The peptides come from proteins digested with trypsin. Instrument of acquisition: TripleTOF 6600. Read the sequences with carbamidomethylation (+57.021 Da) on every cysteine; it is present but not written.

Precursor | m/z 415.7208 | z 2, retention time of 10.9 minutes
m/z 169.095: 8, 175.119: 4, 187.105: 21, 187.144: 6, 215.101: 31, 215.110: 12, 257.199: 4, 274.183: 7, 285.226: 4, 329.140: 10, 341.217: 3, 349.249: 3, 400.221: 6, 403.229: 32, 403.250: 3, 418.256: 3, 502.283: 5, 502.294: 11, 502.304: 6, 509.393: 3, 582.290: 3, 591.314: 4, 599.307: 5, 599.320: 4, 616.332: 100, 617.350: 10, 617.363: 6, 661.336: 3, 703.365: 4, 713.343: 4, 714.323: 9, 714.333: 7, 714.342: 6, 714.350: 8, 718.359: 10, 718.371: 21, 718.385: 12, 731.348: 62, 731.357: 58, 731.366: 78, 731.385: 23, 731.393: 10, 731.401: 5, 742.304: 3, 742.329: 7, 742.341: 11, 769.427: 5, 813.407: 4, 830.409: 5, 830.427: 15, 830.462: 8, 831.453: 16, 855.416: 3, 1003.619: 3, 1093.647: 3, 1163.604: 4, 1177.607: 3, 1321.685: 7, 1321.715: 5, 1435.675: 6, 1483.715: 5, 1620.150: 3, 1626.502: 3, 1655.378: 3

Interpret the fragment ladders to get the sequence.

The uncharged mass of the precursor at m/z 415.7208 (2+) is 829.427 Da.

y ladder, starting at 19.018 for water plus a proton, read from the C-terminus:
y1 175.119: +156.101 = R
y2 274.183: +99.064 = V
y3 403.229: +129.046 = E
y4 502.294: +99.065 = V
y5 616.332: +114.038 = N
y6 731.366: +115.034 = D
Between the last y ion and the whole peptide (MH+): 99.07 = V

Series: b; read from: N-terminus; start: a proton (1.007):
b2 215.101: +214.094 = maybe D + V; order not shown
b3 329.140: +114.039 = N

The peptide matched here is VDNVEVR; its mass is calculated as 829.429 Da.

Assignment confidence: 99%
Labelled peaks:
ion	m/z
y1	175.119
a2	187.105
b2	215.101
y2	274.183
b3	329.140
y3	403.229
y4	502.294
y5-17	599.320
y5	616.332
y6-18	713.343
y6-17	714.342
y6	731.366
prec	830.427